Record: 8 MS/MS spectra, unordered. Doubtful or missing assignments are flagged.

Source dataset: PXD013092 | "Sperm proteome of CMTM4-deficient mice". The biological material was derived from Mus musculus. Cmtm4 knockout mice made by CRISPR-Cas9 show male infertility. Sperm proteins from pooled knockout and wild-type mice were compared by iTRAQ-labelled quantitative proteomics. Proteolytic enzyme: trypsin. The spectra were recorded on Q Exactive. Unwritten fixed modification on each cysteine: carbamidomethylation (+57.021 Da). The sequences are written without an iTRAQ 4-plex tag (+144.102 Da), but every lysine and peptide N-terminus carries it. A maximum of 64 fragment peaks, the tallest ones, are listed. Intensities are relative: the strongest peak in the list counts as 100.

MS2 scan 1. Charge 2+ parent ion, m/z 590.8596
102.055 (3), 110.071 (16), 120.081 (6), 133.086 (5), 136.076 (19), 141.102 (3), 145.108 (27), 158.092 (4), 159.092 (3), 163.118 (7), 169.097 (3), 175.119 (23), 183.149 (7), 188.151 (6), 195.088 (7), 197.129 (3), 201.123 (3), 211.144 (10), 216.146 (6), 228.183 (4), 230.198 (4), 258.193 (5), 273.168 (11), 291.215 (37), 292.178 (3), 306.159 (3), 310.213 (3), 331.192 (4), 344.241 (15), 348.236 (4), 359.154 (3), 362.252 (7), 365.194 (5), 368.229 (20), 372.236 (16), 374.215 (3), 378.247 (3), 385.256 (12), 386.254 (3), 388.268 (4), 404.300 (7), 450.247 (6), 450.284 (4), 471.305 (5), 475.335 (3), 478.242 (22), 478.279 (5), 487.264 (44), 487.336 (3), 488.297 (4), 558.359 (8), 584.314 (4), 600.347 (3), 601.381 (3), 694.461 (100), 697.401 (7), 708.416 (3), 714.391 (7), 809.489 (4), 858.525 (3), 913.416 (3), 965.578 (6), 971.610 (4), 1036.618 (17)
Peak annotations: y1+ at 175.119 | y3+ at 385.256 | y6+ at 694.461 | y7+ at 809.489 | y9+ at 965.578 | b1+ at 216.146 | b2+ at 273.168 | b3+ at 372.236 | b4+ at 487.264 | b5+ at 584.314 | b6+ at 697.401 | y1-NH3+ at 158.092 | y3-NH3+ at 368.229 | a1+ at 188.151 | a3+ at 344.241 | internal PL-CO at 183.149 | internal VP at 197.129 | internal PL at 211.144 | internal PLV at 310.213 | whole tag at 145.108
Call: AGVDPLVPLR 0.99
Molecular formula: C51[13C]3H93N14[15N]O14; Monoisotopic mass: 1179.7097 Da; Neutral mass: 1179.705 Da

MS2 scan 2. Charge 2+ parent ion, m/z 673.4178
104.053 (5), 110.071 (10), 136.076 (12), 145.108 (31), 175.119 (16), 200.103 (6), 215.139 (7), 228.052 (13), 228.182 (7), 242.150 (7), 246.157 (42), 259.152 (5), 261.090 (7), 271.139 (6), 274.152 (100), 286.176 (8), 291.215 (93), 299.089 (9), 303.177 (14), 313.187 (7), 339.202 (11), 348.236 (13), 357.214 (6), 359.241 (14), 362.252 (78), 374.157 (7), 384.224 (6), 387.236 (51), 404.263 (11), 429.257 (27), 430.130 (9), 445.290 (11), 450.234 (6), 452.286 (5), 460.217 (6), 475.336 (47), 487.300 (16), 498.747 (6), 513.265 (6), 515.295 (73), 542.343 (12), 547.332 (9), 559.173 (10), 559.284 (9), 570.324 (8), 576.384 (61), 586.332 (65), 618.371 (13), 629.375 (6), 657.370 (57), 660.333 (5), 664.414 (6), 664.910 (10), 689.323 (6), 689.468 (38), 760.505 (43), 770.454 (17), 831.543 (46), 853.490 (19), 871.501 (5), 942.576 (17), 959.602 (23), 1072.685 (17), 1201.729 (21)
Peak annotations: y1+ at 291.215 | y2+ at 362.252 | y3+ at 475.336 | y4+ at 576.384 | y5+ at 689.468 | y6+ at 760.505 | y7+ at 831.543 | y8+ at 959.602 | y9+ at 1072.685 | b1+ at 274.152 | b2+ at 387.236 | b3+ at 515.295 | b4+ at 586.332 | b5+ at 657.370 | b6+ at 770.454 | b7+ at 871.501 | y8-NH3+ at 942.576 | b7-H2O+ at 853.490 | a1+ at 246.157 | a2+ at 359.241 | a3+ at 487.300 | a5+ at 629.375 | p-H2O++ at 664.414 | p-NH3++ at 664.910 | internal QA at 200.103 | internal LT at 215.139 | internal IQ at 242.150 | internal QAA at 271.139 | internal ALT at 286.176 | internal IQA at 313.187 | internal AALT at 357.214 | internal IQAA at 384.224 | whole tag at 145.108
Call: EIQAALTLAK 0.99
Molecular formula: C55[13C]6H108N14[15N]2O17; Monoisotopic mass: 1344.8220 Da; Neutral mass: 1344.821 Da

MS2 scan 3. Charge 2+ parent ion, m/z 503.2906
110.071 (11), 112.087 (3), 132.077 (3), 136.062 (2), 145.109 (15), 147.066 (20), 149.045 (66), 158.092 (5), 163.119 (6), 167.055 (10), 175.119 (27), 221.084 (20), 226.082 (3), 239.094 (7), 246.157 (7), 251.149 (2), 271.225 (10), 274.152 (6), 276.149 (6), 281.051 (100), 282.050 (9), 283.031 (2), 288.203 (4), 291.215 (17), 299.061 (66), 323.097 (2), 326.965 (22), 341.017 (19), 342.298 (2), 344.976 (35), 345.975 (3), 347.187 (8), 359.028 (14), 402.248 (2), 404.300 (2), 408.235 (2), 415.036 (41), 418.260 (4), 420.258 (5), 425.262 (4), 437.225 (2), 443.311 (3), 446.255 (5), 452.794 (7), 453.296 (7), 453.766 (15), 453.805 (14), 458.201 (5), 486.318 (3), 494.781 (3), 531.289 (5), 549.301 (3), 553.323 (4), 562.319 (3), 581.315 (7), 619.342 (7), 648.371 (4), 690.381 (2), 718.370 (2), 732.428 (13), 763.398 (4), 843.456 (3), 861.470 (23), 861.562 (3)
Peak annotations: y1+ at 175.119 | y2+ at 288.203 | y3+ at 425.262 | y4+ at 562.319 | y5+ at 619.342 | y6+ at 732.428 | b1+ at 274.152 | b4+ at 581.315 | b5+ at 718.370 | y1-NH3+ at 158.092 | y3-NH3+ at 408.235 | a1+ at 246.157 | a4+ at 553.323 | a5+ at 690.381 | p-NH3++ at 494.781 | imm. H at 110.071 | imm. R-NH3 at 112.087 | whole tag at 145.109
Call: EIGHHLR 0.90
Molecular formula: C41[13C]3H72N15[15N]O11; Monoisotopic mass: 1004.5637 Da; Neutral mass: 1004.567 Da

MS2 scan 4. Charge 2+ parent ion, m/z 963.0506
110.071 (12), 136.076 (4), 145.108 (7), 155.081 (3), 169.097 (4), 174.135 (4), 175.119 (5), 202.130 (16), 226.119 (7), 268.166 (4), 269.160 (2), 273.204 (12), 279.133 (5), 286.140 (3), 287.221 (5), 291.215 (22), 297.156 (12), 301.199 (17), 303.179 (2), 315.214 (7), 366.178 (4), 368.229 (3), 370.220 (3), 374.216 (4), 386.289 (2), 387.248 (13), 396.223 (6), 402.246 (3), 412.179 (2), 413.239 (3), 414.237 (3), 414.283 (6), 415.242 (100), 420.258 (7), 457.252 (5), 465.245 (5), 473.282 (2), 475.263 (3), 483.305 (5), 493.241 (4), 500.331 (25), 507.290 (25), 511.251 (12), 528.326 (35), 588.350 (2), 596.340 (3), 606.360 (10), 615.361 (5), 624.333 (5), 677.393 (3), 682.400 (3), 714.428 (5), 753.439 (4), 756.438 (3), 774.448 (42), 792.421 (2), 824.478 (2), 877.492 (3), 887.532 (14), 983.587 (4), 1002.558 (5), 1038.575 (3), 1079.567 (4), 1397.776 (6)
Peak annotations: y1+ at 291.215 | y2+ at 420.258 | y3+ at 507.290 | y4+ at 606.360 | y5+ at 677.393 | y6+ at 774.448 | y7+ at 887.532 | y8+ at 1002.558 | y13+ at 1397.776 | b1+ at 202.130 | b2+ at 301.199 | b3+ at 415.242 | b4+ at 528.326 | b6+ at 682.400 | b7+ at 753.439 | b8+ at 824.478 | b10+ at 1038.575 | y2-H2O+ at 402.246 | y4-H2O+ at 588.350 | y6-H2O+ at 756.438 | a1+ at 174.135 | a2+ at 273.204 | a3+ at 387.248 | a4+ at 500.331 | internal PG at 155.081 | internal PA at 169.097 | internal PGA at 226.119 | internal LPG at 268.166 | internal AVD at 286.140 | internal PGAA at 297.156 | internal PGAAV at 396.223 | internal PGAAVD at 511.251 | whole tag at 145.108
Call: GVNLPGAAVDLPAVSEK 0.99
Molecular formula: C80[13C]6H145N21[15N]2O26; Monoisotopic mass: 1924.0873 Da; Neutral mass: 1924.087 Da

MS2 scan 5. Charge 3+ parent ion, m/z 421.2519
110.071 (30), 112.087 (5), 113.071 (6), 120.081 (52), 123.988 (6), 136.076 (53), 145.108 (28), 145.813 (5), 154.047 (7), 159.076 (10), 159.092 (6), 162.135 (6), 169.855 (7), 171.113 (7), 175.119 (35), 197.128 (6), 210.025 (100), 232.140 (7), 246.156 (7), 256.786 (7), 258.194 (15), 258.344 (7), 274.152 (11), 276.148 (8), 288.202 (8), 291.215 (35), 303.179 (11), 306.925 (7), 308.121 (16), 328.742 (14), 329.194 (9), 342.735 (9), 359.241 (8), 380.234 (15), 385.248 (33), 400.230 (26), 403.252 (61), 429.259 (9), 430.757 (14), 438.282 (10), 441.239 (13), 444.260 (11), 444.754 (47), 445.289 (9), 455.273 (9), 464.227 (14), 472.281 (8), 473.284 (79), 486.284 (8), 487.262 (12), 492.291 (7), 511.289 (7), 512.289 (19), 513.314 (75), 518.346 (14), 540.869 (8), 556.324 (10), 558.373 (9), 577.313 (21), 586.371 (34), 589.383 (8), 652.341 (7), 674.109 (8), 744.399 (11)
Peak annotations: y1+ at 175.119 | y2+ at 246.156 | y4+ at 464.227 | y5+ at 577.313 | b1+ at 258.194 | b2+ at 359.241 | b3+ at 473.284 | b4+ at 586.371 | y3-CH4SO+ at 329.194 | y4-CH4SO+ at 400.230 | y5-CH4SO+ at 513.314 | b3-H2O+ at 455.273 | a3+ at 445.289 | a4+ at 558.373 | imm. R-NH3 at 112.087 | whole tag at 145.108
Call: LTNLVIAM(ox)AR 0.99
Molecular formula: C52[13C]3H100N15[15N]O15S; Monoisotopic mass: 1260.7346 Da; Neutral mass: 1260.734 Da

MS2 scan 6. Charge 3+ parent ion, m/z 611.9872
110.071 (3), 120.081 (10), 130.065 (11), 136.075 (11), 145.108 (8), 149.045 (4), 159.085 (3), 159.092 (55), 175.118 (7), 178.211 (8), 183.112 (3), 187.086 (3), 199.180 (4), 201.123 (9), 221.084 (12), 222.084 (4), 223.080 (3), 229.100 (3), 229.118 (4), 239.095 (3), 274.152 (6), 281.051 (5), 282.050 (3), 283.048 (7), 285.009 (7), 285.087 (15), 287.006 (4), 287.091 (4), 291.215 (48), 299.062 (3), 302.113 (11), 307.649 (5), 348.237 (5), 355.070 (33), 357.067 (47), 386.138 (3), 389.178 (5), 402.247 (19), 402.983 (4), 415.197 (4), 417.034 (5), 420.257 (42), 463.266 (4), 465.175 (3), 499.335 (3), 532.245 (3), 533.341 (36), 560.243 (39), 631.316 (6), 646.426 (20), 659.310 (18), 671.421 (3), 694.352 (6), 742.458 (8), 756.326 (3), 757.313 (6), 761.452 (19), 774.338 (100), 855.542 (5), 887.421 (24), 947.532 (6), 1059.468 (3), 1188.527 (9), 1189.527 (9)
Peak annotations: y1+ at 291.215 | y2+ at 420.257 | y3+ at 533.341 | y4+ at 646.426 | y5+ at 761.452 | y6+ at 947.532 | b1+ at 274.152 | b2+ at 389.178 | b4+ at 560.243 | b5+ at 659.310 | b6+ at 774.338 | b7+ at 887.421 | b9+ at 1188.527 | y2-H2O+ at 402.247 | b6-H2O+ at 756.326 | b6-NH3+ at 757.313 | a4+ at 532.245 | a5+ at 631.316 | internal DI-CO at 201.123 | internal DI at 229.118 | internal WD at 302.113 | internal DIW at 415.197 | imm. W at 159.092 | whole tag at 145.108 | b9+ isotope at 1189.527
Call: EDGNVDIWDLLEK 0.99
Molecular formula: C76[13C]6H128N18[15N]2O27; Monoisotopic mass: 1832.9400 Da; Neutral mass: 1832.940 Da

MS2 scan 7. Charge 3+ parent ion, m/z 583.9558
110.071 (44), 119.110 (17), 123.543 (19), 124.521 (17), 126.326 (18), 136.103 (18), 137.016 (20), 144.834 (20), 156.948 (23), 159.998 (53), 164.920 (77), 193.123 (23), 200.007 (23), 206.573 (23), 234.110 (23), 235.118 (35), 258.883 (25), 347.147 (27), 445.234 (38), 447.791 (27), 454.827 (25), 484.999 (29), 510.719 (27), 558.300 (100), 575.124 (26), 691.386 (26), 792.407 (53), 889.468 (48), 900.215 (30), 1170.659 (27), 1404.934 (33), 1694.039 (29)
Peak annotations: y5+ at 558.300 | y7+ at 792.407 | y8+ at 889.468 | y8++ at 445.234 | imm. H at 110.071
Call: MHSHSHPPHPQASR 0.60
Neutral mass: 1748.846 Da

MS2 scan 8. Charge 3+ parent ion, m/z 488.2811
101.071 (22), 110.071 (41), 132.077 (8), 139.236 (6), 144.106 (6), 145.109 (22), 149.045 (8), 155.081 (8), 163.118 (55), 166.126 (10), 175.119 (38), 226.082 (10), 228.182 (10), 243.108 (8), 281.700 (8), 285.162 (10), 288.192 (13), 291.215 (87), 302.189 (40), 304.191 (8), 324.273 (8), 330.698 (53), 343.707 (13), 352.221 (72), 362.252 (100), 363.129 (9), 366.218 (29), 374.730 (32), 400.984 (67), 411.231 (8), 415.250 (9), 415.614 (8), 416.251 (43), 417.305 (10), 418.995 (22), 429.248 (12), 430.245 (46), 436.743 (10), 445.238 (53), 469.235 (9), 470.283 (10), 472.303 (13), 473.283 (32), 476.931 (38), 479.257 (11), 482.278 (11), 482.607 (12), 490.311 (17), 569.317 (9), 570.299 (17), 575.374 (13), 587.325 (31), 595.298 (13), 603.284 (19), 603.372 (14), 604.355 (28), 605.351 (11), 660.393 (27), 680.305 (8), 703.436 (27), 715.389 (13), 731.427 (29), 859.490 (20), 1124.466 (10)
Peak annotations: y1+ at 291.215 | y2+ at 362.252 | y3+ at 490.311 | y4+ at 604.355 | b1+ at 417.305 | b3+ at 603.372 | b3++ at 302.189 | b4+ at 660.393 | b4++ at 330.698 | b5+ at 731.427 | b5++ at 366.218 | b6+ at 859.490 | b6++ at 430.245 | y3-H2O+ at 472.303 | y3-NH3+ at 473.283 | y4-NH3+ at 587.325 | y5-NH3+ at 715.389 | a3+ at 575.374 | a5+ at 703.436 | p-H2O+++ at 482.278 | p-NH3+++ at 482.607 | internal QN at 243.108 | imm. Q at 101.071 | whole tag at 145.109
Call: KGEGAQNQAK 0.99
Molecular formula: C53[13C]9H107N18[15N]3O19; Monoisotopic mass: 1461.8265 Da; Neutral mass: 1461.821 Da